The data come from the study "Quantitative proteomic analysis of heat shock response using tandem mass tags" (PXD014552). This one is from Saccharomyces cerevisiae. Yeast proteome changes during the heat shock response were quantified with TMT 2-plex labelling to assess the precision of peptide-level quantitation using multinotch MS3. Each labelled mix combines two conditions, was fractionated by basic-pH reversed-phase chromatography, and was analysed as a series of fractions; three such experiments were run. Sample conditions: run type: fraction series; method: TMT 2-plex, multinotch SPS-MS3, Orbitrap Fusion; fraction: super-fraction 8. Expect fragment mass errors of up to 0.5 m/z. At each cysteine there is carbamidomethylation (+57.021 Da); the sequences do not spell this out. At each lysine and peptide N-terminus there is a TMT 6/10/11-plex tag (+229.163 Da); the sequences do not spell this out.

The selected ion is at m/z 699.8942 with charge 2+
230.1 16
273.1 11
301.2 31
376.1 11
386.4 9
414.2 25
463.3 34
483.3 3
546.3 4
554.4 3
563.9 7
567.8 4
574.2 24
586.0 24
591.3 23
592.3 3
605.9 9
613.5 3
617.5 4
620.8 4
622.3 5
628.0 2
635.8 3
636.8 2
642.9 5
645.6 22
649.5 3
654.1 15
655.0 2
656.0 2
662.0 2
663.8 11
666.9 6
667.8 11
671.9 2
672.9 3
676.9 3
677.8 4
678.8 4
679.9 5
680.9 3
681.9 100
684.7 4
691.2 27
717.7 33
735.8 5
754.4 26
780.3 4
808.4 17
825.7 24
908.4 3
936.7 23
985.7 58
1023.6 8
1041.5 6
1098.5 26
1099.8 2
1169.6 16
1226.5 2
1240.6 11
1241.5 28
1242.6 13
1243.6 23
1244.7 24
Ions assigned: {"y1 +K": 376.1, "y2 +S": 463.3, "y3 +Q": 591.3, "y4 +Y": 754.4, "y5 +A": 825.7, "y6 +C": 985.7, "y7 +I": 1098.5, "b1 +A": 301.2, "b2 +I": 414.2, "b3 +C": 574.2, "b4 +A": 645.6, "b5 +Y": 808.4, "b6 +Q": 936.7, "b7 +S": 1023.6, "a1": 273.1, "a2": 386.4, "a3": 546.3, "a6": 908.4, "y3 13C": 592.3}
Suggested sequence: AICAYQSK, probability 99%
Molecular formula: C56[13C]8H105N13[15N]2O17S
Calculated monoisotopic mass: 1397.7743 Da
Taxon: Saccharomyces cerevisiae
Neutral mass: 1397.774 Da